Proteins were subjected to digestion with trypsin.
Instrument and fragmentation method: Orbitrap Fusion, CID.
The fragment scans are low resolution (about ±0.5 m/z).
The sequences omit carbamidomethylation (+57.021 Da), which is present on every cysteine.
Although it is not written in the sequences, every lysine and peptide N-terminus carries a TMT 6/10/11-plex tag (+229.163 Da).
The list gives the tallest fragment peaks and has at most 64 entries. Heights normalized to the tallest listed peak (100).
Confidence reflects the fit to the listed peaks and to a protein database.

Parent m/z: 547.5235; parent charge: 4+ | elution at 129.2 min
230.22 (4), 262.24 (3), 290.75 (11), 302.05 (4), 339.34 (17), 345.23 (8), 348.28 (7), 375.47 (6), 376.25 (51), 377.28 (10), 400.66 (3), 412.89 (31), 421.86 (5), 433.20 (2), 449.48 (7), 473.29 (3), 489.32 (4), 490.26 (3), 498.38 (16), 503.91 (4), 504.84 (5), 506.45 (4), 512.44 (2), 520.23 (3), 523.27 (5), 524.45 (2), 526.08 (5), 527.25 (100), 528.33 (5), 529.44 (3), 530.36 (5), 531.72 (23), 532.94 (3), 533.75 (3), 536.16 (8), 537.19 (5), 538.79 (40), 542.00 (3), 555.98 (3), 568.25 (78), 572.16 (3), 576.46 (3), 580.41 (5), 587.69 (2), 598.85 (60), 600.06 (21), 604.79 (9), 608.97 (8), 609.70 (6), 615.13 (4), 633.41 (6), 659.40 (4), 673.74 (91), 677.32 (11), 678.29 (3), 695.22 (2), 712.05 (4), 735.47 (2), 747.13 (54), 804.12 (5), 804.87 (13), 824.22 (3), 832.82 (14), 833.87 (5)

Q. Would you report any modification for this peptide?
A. Yes, it is modified: oxidation on M13.

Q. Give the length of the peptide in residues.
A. Residues: 14.

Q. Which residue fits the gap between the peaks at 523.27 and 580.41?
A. Taking the difference yields 57.14, in agreement with glycine (G), residue mass 57.02.

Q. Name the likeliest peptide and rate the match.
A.
1. DPPHNNFFFFDGM[+15.9949]K - high, 99%

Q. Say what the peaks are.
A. 376.25 (y1); 523.27 (y2); 580.41 (y3); 290.75 (y3++); 695.22 (y4); 345.23 (b1); 673.74 (b9++); 747.13 (b10++); 804.87 (b11++); 832.82 (b12++); 677.32 (y4-H2O); 377.28 (y1 isotope); 524.45 (y2 isotope)

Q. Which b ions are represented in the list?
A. b1, b9, b10, b11 and b12.